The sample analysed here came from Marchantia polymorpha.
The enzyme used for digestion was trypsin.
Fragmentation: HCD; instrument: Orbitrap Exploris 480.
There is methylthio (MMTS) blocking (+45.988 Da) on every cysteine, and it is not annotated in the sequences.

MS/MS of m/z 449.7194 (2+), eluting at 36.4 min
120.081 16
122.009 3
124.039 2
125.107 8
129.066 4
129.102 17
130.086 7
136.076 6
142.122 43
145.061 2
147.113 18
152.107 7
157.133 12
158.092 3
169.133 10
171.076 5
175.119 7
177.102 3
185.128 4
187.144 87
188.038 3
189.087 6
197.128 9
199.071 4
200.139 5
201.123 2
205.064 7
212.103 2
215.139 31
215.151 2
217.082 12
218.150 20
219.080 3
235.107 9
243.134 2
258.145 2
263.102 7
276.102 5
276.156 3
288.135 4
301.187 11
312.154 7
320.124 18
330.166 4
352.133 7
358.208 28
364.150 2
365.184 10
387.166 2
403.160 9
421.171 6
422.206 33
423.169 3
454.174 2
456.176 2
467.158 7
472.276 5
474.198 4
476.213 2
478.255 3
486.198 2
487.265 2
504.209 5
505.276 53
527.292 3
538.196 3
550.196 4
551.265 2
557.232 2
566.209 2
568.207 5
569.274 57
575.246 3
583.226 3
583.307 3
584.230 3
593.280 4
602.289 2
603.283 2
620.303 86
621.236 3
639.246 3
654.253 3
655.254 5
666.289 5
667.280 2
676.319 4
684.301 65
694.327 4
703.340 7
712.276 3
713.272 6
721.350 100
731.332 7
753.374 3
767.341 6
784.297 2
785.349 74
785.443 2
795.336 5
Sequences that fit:
* ITDFGM[Oxidation]AK [0.99]
Elemental formula: C39H63N9O13S; Calculated mass: 897.4266 Da; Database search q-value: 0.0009; Protein match: Protein kinase domain-containing protein (Mp_1g19400, A0AAF6ARW1); Position in protein: 896-903; Neutral mass: 897.424 Da; Stretches of unproven order: none
Ion assignments: {"y1+": 147.113, "y2+": 218.150, "y3+": 365.184, "y4+": 422.206, "y5+": 569.274, "y6+": 684.301, "y7+": 785.349, "b2+": 215.139, "b3+": 330.166, "y1-H2O+": 129.102, "y1-NH3+": 130.086, "y2-H2O+": 200.139, "y2-NH3+": 201.123, "y3-CH4SO+": 301.187, "y4-CH4SO+": 358.208, "y5-CH4SO+": 505.276, "y6-CH4SO+": 620.303, "y6-H2O+": 666.289, "y6-NH3+": 667.280, "y7-CH4SO+": 721.350, "y7-H2O+": 767.341, "b2-H2O+": 197.128, "b3-H2O+": 312.154, "a2+": 187.144, "internal TD-CO": 189.087, "internal TD-H2O": 199.071, "internal GM[Oxidation]": 205.064, "internal TD": 217.082, "internal M[Oxidation]A": 219.080, "internal DF-CO": 235.107, "internal DF": 263.102, "internal GM[Oxidation]A": 276.102, "internal DFG": 320.124, "internal FGM[Oxidation]": 352.133, "internal TDF": 364.150, "internal TDFG": 421.171, "internal FGM[Oxidation]A": 423.169, "internal DFGM[Oxidation]": 467.158, "F immonium": 120.081}